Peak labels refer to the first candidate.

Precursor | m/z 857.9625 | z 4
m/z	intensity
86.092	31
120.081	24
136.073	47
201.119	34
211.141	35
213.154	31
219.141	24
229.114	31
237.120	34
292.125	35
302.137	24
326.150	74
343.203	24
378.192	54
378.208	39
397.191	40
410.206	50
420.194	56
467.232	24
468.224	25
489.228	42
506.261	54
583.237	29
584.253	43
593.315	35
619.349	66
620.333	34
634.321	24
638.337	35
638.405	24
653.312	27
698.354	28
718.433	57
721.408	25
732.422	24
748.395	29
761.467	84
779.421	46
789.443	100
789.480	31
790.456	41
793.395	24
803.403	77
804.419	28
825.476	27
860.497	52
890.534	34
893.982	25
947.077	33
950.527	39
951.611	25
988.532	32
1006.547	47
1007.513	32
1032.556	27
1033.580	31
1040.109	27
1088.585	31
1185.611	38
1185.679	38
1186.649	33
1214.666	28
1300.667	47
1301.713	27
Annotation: 789.443 -> y8, 326.150 -> internal-PNN, 619.349 -> y6, 420.194 -> internal-YQQ, 378.192 -> y4, 506.261 -> y5, 860.497 -> y9, 410.206 -> b3, 1300.667 -> y13, 1006.547 -> b9, 779.421 -> b6, 489.228 -> y5-17, 1185.611 -> y12, 593.315 -> y12^2, 988.532 -> b9-18, 1088.585 -> y11, 748.395 -> y15-17^2, 698.354 -> y14-18^2, 468.224 -> internal-PNNAA, 120.081 -> imm(F)
Suggested sequence: FVYQQIGLGPIEEDTILVIDPNNAAVLQSSGK, fairly high, 90%
Modified residues: none; Molecular formula: C154H246N38O50; Theoretical neutral mass: 3427.7875 Da; Mass error: +9.7 ppm; Matched intensity: 39%; Bond coverage: 11 of 31; Neutral mass: 3427.821 Da

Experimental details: The sample is from Homo sapiens. The sample: strain: TIG-120; material: dermal fibroblast cells. Digestion: trypsin. For these measurements the instrument was TripleTOF 5600.